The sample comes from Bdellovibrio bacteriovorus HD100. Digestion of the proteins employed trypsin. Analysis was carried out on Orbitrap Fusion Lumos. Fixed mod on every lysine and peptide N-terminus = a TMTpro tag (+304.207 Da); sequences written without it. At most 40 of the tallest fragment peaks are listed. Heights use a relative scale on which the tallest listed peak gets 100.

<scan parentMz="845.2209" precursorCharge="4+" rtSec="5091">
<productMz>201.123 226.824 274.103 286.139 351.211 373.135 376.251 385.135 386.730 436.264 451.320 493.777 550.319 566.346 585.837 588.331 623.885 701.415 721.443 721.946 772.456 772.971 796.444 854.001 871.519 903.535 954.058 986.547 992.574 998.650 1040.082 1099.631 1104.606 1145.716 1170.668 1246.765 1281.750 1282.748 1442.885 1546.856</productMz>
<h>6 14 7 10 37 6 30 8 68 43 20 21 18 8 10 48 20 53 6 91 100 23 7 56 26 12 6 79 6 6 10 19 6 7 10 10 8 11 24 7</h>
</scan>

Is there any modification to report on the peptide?
No, nothing to report.

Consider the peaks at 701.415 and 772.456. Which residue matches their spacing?
The residue mass of alanine (A) is 71.037, which matches the gap of 71.041.

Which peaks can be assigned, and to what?
451.32,y1 +K
566.35,y2 +D
998.65,y3 +K
1145.72,y4 +F
1246.77,y5 +T
623.89,y5(2+)
1442.89,y7 +PV
721.95,y7(2+)
854.00,y9(2+) +YT
903.54,y10(2+) +V
954.06,y11(2+) +T
1040.08,y13(2+) +GD
1104.61,y14(2+) +E
376.25,b1 +A
588.33,b3 +PD
701.42,b4 +L
772.46,b5 +A
871.52,b6 +V
986.55,b7 +D
1099.63,b8 +I
1170.67,b9 +A
201.12,int(TV)
274.10,int(GDT)
286.14,int(AVD)
373.14,int(AEGD)
992.57,int(PVTFKD)

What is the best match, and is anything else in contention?
APDLAVDIAEGDTVYTPVTFKDK (prob. 99%)

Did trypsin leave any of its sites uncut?
Missed after K21; count 1.

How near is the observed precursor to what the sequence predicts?
Calculated m/z 845.2220 implies an error of -1.3 ppm.

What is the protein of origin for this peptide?
Uncharacterized protein (Bd2726, Q6MJP4), residues 279 to 301.